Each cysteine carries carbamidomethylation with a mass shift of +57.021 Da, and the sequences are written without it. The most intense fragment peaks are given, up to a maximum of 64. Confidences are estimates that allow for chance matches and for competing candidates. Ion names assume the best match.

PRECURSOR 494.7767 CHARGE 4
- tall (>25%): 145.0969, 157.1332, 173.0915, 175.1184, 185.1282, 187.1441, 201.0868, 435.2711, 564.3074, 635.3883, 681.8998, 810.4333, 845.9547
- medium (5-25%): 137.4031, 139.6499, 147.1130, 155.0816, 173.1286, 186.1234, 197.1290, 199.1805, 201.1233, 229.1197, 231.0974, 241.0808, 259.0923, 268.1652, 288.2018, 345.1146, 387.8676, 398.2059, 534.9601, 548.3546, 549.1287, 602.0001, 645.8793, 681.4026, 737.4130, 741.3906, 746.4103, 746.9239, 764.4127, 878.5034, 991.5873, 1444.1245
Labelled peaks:
* 145.10 = a2
* 155.08 = b2-H2O
* 157.13 = internal LA-CO
* 173.09 = b2
* 173.13 = internal SL-CO
* 175.12 = y1
* 185.13 = internal LA
* 186.12 = internal GK
* 201.09 = internal AE
* 201.12 = internal SL
* 229.12 = internal LD
* 231.10 = internal EE-CO
* 241.08 = internal EE-H2O
* 259.09 = internal EE
* 268.17 = b3-H2O
* 288.20 = y2
* 435.27 = y3
* 548.35 = y4
* 564.31 = y15+++
* 602.00 = y16+++
* 635.39 = y5
* 645.88 = y11++
* 681.40 = y12++
* 737.41 = y13-NH3++
* 810.43 = y14++
* 845.95 = y15++
* 878.50 = y7
* 991.59 = y8
Candidates:
* ATLAEEAGKNLDKSLFIR (confidence 0.99)
Calculated mass: 1975.0738 Da; Precursor error: +1.9 ppm; Backbone bonds with an ion: 12 of 17; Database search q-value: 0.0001; From protein: Retinol dehydrogenase 8 (TRIADDRAFT_63470, B3RJC7); Precursor neutral mass: 1975.078 Da

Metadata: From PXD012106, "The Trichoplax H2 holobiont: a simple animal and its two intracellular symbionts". The sample derives from Trichoplax sp. H2. Recorded for this sample: material: whole animals. Proteolysis: trypsin. How were the spectra acquired? On Q Exactive, using HCD.